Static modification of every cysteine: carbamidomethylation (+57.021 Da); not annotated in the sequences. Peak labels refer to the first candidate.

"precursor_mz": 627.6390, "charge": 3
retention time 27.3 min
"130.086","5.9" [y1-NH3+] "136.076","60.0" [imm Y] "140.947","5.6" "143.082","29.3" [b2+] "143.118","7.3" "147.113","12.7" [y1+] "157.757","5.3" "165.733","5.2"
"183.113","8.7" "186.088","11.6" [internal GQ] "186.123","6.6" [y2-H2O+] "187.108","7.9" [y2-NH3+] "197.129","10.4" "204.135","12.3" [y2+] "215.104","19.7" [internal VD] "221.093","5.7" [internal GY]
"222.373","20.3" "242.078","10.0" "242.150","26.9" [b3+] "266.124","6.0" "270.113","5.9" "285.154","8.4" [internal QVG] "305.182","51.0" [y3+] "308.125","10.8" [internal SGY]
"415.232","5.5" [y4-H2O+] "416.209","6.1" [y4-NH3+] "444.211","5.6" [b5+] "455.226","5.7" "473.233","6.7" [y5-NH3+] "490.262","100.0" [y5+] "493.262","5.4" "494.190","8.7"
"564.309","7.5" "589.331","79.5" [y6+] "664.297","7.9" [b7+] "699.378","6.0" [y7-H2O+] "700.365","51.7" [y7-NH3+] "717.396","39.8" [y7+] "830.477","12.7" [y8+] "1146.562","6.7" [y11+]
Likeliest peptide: AAVDSGYADNSLQVGQTGK
Match confidence: near certain, 99%
Modified residues: none | Precursor error: +2.1 ppm | Share of listed intensity explained: 84% | Cleavages seen: 12 of 18 | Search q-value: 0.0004 | Protein: Probable electron transfer flavoprotein subunit alpha (SMACR_01843, A0A8S9A3W1) | Species: Sordaria macrospora | Precursor neutral mass: 1879.895 Da | Order taken from the database: D4-S5, G6-Y7, D9-S11, G15-Q16

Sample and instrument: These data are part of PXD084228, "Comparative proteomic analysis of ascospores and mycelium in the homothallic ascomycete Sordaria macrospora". Derived from Sordaria macrospora. The protease here was trypsin. The instrument was Q Exactive HF, and the fragmentation method was HCD.